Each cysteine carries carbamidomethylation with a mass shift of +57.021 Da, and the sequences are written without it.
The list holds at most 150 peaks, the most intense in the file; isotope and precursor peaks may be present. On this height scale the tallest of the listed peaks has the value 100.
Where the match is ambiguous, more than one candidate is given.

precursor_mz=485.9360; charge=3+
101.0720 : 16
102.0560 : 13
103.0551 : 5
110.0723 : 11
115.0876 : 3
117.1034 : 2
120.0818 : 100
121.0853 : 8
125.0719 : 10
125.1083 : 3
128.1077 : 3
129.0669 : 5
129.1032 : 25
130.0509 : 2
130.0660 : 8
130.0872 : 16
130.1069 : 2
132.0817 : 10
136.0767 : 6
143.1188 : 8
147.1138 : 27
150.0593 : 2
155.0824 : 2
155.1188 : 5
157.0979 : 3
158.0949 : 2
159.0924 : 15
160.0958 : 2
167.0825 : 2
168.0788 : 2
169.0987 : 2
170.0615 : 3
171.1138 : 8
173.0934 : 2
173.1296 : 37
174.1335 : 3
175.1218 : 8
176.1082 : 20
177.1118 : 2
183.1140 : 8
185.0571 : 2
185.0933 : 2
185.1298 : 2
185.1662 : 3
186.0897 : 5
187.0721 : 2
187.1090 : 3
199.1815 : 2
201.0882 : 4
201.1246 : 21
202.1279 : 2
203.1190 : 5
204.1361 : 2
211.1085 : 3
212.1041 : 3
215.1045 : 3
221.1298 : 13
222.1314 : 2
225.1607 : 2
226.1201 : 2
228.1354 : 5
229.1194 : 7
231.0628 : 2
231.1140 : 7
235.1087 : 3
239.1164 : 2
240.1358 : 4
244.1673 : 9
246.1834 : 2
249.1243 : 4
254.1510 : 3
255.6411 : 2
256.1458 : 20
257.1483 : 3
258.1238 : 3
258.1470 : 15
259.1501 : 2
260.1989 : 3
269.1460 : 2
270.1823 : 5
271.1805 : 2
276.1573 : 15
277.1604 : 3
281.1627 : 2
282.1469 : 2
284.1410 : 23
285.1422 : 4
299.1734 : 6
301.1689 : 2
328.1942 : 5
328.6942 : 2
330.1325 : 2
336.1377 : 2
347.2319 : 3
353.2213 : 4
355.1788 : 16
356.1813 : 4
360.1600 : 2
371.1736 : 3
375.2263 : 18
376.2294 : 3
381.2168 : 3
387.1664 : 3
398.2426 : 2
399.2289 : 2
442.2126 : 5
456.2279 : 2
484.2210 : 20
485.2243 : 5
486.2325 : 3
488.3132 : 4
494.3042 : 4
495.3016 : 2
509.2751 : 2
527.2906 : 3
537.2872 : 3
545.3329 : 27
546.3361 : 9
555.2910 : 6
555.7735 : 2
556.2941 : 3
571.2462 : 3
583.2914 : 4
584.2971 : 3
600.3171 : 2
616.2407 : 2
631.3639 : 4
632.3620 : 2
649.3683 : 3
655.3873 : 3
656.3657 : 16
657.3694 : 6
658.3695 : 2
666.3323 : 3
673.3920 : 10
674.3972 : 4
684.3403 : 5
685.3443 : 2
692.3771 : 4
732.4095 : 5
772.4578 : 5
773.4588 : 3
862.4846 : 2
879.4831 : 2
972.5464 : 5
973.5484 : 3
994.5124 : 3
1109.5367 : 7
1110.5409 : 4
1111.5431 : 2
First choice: LSPWAEVQGIVEK
Match probability: 99%
Next best: n/a
Modified residues: none; Precursor error: +6.3 ppm; Share of listed intensity explained: 47%; Protein: Probable NADPH dehydrogenase (CAALFM_C601420CA, Q5A4J9); Protein's organism: Candida albicans; Neutral mass: 1454.786 Da
Matched peaks: y1 at 147.11; y2 at 276.16; y3 at 375.23; y4 at 488.31; y5 at 545.33; y6 at 673.39; y7 at 772.46; y9 at 972.55; b2 at 201.12; b5 at 555.29; b6 at 684.34; y1-H2O at 129.10; y1-NH3 at 130.09; y2-H2O at 258.15; y6-H2O at 655.39; y6-NH3 at 656.37; y6-H2O^2+ at 328.19; b2-H2O at 183.11; b5-H2O at 537.29; b6-H2O at 666.33; a2 at 173.13; a3 at 270.18; QGI internal at 299.17; PWA internal at 355.18; SPW internal at 371.17; WAE internal at 387.17; VQGI internal at 398.24; GIVE internal at 399.23; SPWA internal at 442.21; PWAE internal at 484.22; PWAEV internal at 583.29; Imm-Q at 101.07; Imm-E at 102.06; Imm-W at 159.09; Imm-W M+1 at 160.10; a2 M+1 at 174.13; b2 M+1 at 202.13; y2-H2O M+1 at 259.15; y2 M+1 at 277.16; y6-H2O^2+ M+1 at 328.69; PWA internal M+1 at 356.18; y3 M+1 at 376.23; PWAE internal M+1 at 485.22; PWAE internal M+2 at 486.23; y5 M+1 at 546.34; b5 M+1 at 556.29; PWAEV internal M+1 at 584.30; y6-NH3 M+1 at 657.37; y6-NH3 M+2 at 658.37; y6 M+1 at 674.40; b6 M+1 at 685.34; y7 M+1 at 773.46; y9 M+1 at 973.55
Likely interfering peptide: FTVDDFTHFSLK [z=3] - b2 at 249.12; y2 at 260.20; y3 at 347.23; y4 at 494.30; y5 at 631.36; y6 at 732.41; y7 at 879.48; y8 at 994.51; y9 at 1109.54

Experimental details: The sample derives from Candida albicans. Recorded for this sample: material: isolated mitochondria; extract: FASP trypsin digest. The protease here was trypsin. Instrument and fragmentation method: LTQ Orbitrap Elite, HCD.